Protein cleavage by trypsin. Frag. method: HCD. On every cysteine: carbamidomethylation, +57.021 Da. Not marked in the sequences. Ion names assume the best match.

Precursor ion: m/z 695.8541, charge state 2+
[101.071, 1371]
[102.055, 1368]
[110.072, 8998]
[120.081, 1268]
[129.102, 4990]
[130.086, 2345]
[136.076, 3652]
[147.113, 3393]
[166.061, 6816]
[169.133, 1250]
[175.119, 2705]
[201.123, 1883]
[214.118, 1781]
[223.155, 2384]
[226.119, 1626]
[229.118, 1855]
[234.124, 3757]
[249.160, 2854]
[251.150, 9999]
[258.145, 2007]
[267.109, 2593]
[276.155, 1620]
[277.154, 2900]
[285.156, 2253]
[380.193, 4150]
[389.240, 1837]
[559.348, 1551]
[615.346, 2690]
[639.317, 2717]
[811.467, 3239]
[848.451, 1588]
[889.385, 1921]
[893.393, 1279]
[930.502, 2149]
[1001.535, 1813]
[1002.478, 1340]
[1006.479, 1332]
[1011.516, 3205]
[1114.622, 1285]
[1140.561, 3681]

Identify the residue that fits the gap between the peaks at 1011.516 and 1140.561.
The gap equals 129.045 and corresponds to glutamate (E), which has a residue mass of 129.043.

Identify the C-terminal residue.
Lysine [K].

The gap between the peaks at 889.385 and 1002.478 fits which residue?
gap=113.093; residue=leucine or isoleucine (L/I); residue mass=113.084

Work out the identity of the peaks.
{"y1": 147.113, "y2": 276.155, "y3": 389.240, "y5": 559.348, "y8": 848.451, "y9": 1011.516, "y10": 1140.561, "y11(2+)": 639.317, "b2": 251.150, "b3": 380.193, "b8": 889.385, "b9": 1002.478, "y1-H2O": 129.102, "y1-NH3": 130.086, "y2-H2O": 258.145, "a2": 223.155, "internal HE": 267.109, "immonium E": 102.055, "immonium H": 110.072, "immonium Y": 136.076}

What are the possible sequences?
IHEYSAMGLLEK - secure

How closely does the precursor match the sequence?
By calculation the m/z is 695.8554, which means an error of -1.9 ppm.

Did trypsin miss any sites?
None present.

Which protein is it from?
Succinate--CoA ligase [ADP-forming] subunit beta, mitochondrial (EmuJ_000519200, A0A068XZR5), residues 25 to 36.

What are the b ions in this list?
b2, b3, b8 and b9.